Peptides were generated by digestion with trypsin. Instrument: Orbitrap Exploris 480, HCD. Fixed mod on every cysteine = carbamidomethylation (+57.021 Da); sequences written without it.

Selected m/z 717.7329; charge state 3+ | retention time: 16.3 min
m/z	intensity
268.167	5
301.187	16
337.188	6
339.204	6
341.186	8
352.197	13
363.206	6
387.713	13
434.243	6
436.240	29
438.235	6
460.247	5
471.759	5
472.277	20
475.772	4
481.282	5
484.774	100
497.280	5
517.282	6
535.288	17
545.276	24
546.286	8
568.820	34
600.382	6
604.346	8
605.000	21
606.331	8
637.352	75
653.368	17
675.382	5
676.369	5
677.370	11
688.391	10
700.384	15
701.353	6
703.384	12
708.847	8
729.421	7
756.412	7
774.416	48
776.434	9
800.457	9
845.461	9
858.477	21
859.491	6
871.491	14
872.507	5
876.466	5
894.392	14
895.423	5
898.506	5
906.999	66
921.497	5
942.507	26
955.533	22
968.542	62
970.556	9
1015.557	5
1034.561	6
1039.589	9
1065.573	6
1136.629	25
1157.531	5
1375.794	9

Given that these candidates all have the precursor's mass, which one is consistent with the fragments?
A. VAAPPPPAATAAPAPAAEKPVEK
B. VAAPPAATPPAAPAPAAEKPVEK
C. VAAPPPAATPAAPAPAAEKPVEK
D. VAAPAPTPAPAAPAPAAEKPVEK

Answer: C
A count of matched b and y ions gives 17 for A, 19 for B, 21 for C and 18 for D.

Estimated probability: 0.99
Ion assignments: 472.277 (y4) | 600.382 (y5) | 729.421 (y6) | 800.457 (y7) | 871.491 (y8) | 436.240 (y8²⁺) | 968.542 (y9) | 484.774 (y9²⁺) | 1039.589 (y10) | 1136.629 (y11) | 568.820 (y11²⁺) | 688.391 (y14²⁺) | 774.416 (y16²⁺) | 858.477 (y18²⁺) | 906.999 (y19²⁺) | 955.533 (y20²⁺) | 637.352 (y20³⁺) | 339.204 (b4) | 604.346 (b7) | 675.382 (b8) | 776.434 (b9) | 1015.557 (b12) | 475.772 (y9-H2O²⁺) | 337.188 (internal AAPP) | 363.206 (internal APPP) | 434.243 (internal PPPAA) | 438.235 (internal PPAAT) | 535.288 (internal PPPAAT)